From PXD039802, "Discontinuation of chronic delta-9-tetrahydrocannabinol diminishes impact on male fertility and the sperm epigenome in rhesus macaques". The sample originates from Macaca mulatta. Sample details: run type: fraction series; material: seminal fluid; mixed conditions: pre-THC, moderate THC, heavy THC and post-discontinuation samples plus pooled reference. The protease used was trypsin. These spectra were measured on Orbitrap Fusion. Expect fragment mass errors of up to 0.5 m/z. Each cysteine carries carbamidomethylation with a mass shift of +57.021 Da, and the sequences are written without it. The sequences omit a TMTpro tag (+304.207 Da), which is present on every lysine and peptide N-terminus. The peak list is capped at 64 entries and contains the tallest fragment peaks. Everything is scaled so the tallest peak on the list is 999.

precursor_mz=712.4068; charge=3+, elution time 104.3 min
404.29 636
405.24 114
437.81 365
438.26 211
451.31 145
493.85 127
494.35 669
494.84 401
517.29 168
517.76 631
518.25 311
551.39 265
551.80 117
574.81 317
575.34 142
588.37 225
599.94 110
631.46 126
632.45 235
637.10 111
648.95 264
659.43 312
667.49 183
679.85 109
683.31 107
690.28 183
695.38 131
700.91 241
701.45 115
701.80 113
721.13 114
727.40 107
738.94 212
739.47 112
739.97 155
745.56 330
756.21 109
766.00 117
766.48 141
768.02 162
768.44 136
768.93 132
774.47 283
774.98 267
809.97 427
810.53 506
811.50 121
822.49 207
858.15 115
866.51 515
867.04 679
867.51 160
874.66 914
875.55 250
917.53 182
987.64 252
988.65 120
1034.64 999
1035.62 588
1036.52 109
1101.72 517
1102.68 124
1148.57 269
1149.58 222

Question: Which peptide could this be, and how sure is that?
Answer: LLTIEINPDYAAITQR
Confidence: confident, 99%

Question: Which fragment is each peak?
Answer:
404.29 → y3
517.29 → y4
588.37 → y5
659.43 → y6
822.49 → y7
1034.64 → y9
517.76 → y9^2
1148.57 → y10
574.81 → y10^2
631.46 → y11^2
632.45 → b3
745.56 → b4
874.66 → b5
987.64 → b6
1101.72 → b7
599.94 → b8^2
738.94 → b10^2
774.47 → b11^2
809.97 → b12^2
866.51 → b13^2
405.24 → y3 isotope
875.55 → b5 isotope
988.65 → b6 isotope
1035.62 → y9 isotope
1102.68 → b7 isotope
1149.58 → y10 isotope